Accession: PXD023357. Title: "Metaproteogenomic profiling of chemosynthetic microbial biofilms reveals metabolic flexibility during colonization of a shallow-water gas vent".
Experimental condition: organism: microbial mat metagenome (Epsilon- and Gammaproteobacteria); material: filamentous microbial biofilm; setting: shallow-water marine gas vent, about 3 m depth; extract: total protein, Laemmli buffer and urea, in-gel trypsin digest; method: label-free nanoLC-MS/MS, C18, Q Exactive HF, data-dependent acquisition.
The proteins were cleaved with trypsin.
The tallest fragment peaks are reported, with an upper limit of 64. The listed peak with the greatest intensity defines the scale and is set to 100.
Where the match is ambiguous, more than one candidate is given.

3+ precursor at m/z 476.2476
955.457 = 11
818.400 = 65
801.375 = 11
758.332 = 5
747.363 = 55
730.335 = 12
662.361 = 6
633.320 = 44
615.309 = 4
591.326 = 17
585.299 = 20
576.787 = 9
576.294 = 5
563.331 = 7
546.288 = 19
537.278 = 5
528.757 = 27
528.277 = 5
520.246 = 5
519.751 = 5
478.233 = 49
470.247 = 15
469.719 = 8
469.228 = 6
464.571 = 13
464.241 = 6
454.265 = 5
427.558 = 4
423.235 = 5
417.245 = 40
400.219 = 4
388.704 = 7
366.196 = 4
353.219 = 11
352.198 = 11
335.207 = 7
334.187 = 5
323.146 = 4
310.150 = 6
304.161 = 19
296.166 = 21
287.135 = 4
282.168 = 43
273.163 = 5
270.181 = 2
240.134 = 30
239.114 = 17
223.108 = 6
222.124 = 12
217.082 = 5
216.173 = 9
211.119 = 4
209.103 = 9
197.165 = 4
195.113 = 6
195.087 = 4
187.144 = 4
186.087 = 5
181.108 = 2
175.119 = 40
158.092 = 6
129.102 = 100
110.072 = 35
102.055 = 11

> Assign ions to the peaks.
  818.400 y7
  747.363 y6
  478.233 y8++
  633.320 y5
  175.119 y1
  417.245 y3
  110.072 H immonium
  240.134 b2-H2O
  528.757 y9++
  296.166 b5-H2O++
  585.299 y10++
  304.161 y2
  546.288 y4
  591.326 b5-H2O
  239.114 int(TH)
  470.247 precursor-H2O+++
  730.335 y6-NH3
  352.198 int(LTH)
  955.457 y8
  801.375 y7-NH3
  353.219 b3-H2O
  102.055 a1
  209.103 int(HA)
  576.787 y10-NH3++
  469.719 y8-NH3++
  388.704 b7-H2O++
  662.361 b6-H2O
  469.228 y8-H2O++
  310.150 int(THA)
  158.092 y1-NH3
  217.082 int(SE)
  519.751 y9-H2O++
  520.246 y9-NH3++
  528.277 y4-H2O
  334.187 int(LTH-H2O)
  576.294 y10-H2O++
  186.087 int(AN)
  454.265 b4-H2O
  423.235 int(LTHA)
  287.135 y2-NH3
  615.309 y5-H2O
  323.146 int(HAN)
  211.119 int(TH-CO)
  400.219 y3-NH3
  181.108 int(HA-CO)

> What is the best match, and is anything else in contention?
1. EKLTHANSEIER, near certain, 99%

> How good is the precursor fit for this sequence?
m/z calculated: 476.2477. Resulting error: -0.2 ppm.

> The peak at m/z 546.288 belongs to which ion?
The signal at m/z 546.288 is annotated y4: the last 4 residues (EIER), charge 1+.

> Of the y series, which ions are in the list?
y1, y2, y3, y4, y5, y6, y7, y8, y9 and y10.

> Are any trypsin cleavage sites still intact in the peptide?
Yes; the enzyme missed 1, after K2.